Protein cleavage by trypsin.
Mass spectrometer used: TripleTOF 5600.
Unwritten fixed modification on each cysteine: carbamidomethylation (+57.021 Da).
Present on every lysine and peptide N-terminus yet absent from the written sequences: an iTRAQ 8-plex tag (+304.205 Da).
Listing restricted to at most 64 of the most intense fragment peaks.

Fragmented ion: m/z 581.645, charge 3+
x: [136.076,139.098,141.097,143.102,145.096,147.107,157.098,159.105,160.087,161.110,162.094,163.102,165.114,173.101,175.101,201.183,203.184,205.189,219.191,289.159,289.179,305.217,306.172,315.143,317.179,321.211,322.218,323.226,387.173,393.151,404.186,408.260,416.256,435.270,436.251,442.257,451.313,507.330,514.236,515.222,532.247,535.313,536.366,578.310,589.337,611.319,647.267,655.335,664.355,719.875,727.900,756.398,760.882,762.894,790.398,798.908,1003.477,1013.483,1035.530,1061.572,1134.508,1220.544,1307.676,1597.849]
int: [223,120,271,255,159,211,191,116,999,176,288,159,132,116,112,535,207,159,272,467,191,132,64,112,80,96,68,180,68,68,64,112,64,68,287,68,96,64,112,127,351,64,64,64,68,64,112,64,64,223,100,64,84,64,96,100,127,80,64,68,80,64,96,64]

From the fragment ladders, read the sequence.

The precursor's neutral mass is 1741.913 Da, given m/z 581.645 and charge 3+.

The y-ion series, read from the C-terminus, with a start of 19.018 (water plus a proton):
y 289.159: +270.141 = maybe N + R; order not shown
y 404.186: +115.027 = D
y 532.247: +128.061 = Q
y 647.267: +115.020 = D
y 1307.676: +660.409 = unidentified residues
The whole peptide (MH+) lies 435.24 above the last y ion, matching M with the terminal +304.21

Starting from a proton (1.007), the b series reads from the N-terminus:
b1 436.251: +435.244 = M with the terminal +304.21
b2 535.313: +99.062 = V
b3 664.355: +129.042 = E

Joining the ladders at b 664.355 and y 647.267: 432.31 = K(+304.21)

From these steps alone: MVEKDQD[270.141].

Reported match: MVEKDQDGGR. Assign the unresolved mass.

270.141 = GGR (calculated 270.144)
Its calculated mass is 1741.924 Da, and the precursor gives 1741.913.

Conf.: almost certain
Ions assigned: y3 289.159, y4 404.186, a1 408.260, b1 436.251, a2 507.330, y5-H2O 514.236, y5-NH3 515.222, y5 532.247, b2 535.313, y6 647.267, b3 664.355, b7++ 727.900, b8++ 756.398, y7-H2O 1061.572, y9 1307.676